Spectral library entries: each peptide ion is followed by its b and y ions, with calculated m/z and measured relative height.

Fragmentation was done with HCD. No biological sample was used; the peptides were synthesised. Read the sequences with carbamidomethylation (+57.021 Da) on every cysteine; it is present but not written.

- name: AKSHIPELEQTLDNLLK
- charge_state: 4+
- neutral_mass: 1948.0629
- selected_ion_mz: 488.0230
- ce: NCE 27
n,mass,int,Annotation
1,147.1128,17,y1
2,187.1441,6,y3++
3,260.1969,10,y2
4,269.1608,14,b5++
5,358.2211,6,y6++
6,373.2809,4,y3
7,382.2085,6,b7++
8,412.2191,4,b11+++
9,424.2303,25,b4
10,438.7505,22,b8++
11,487.3239,14,y4
12,488.2561,38,b13+++
13,503.2718,49,b9++
14,537.3143,22,b5
15,567.3011,30,b10++
16,602.3508,100,y5
17,617.8250,39,b11++
18,715.4349,43,y6
19,788.9019,6,b14++
20,816.4825,20,y7
21,876.4938,6,b8
$$$$

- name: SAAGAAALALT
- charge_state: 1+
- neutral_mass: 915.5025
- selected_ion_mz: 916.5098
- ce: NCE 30
n,mass,int,Annotation
1,230.1135,17,b3
2,358.1721,29,b5
3,429.2092,54,b6
4,500.2463,100,b7
5,613.3304,88,b8
6,684.3675,52,b9
$$$$

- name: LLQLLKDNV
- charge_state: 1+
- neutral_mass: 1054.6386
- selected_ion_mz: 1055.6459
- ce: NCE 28
n,mass,int,Annotation
1,227.1754,14,b2
2,355.2340,100,b3
3,468.3181,96,b4
4,475.2511,76,y4
5,581.4021,43,b5
6,588.3351,45,y5
7,701.4192,27,y6
8,709.4971,6,b6
9,824.5240,60,b7
10,829.4778,14,y7
11,938.5670,35,b8
$$$$